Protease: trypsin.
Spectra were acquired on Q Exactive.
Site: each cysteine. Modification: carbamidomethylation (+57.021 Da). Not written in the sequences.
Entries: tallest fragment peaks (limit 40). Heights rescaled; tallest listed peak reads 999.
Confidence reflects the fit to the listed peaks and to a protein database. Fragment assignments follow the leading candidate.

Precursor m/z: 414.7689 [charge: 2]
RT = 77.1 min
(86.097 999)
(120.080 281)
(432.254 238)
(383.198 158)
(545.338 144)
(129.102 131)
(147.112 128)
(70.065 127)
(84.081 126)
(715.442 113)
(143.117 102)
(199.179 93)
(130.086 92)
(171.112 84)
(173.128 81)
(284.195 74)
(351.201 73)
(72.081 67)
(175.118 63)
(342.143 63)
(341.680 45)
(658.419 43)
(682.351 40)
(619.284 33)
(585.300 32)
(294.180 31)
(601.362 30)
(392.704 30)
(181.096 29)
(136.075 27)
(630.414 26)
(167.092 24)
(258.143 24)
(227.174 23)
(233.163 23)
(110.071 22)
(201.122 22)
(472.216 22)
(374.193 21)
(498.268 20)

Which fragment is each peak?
{"86.097": "imm(L/I)", "143.117": "a2", "171.112": "b2", "173.128": "int(SI-CO)", "175.118": "y1", "199.179": "int(LI-CO)", "201.122": "int(SI)", "227.174": "int(LI)", "258.143": "int(IGS)", "284.195": "b3", "432.254": "y4", "545.338": "y5", "658.419": "y6", "715.442": "y7"}

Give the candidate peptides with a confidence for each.
LGLIGSIR
How sure: 99%
Probably mixed in: M(+15.99)PSFGFK (2+, m/z 415.20): y1 147.112, y2 294.180, y3 351.201, y4 498.268, y5 585.300, y6 682.351